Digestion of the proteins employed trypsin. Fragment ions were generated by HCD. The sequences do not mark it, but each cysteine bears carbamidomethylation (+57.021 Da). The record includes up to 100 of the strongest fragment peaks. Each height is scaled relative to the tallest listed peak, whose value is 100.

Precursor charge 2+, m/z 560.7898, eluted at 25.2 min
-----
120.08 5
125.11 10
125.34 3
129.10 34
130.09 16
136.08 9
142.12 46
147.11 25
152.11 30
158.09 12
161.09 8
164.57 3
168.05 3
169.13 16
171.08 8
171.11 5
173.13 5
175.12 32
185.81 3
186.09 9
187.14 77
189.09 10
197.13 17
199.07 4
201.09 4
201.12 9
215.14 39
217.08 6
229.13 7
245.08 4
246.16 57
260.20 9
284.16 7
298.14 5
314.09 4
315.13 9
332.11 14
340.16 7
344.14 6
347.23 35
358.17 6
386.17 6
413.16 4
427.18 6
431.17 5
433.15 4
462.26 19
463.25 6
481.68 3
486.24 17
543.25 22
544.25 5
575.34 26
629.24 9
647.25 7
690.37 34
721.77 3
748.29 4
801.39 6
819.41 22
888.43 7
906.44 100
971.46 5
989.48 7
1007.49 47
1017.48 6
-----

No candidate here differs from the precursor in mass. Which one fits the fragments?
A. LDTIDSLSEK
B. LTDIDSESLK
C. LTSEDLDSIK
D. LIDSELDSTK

C, sequence LTSEDLDSIK. Number of matched b and y ions: 2 for A, 6 for B, 10 for C and 2 for D.

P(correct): 99%
Annotated peaks: y1-H2O+ = 129.10 | y1-NH3+ = 130.09 | y1+ = 147.11 | internal TS-CO = 161.09 | internal TS-H2O = 171.08 | internal SI-CO = 173.13 | a2+ = 187.14 | internal TS = 189.09 | b2-H2O+ = 197.13 | internal SE-H2O = 199.07 | internal SI = 201.12 | b2+ = 215.14 | internal SE = 217.08 | internal ED = 245.08 | y2+ = 260.20 | b3-H2O+ = 284.16 | internal SED = 332.11 | internal DLD = 344.14 | y3+ = 347.23 | internal DLDS = 431.17 | y4+ = 462.26 | y5+ = 575.34 | y6+ = 690.37 | y7-H2O+ = 801.39 | y7+ = 819.41 | y8-H2O+ = 888.43 | y8+ = 906.44 | y9-H2O+ = 989.48 | y9+ = 1007.49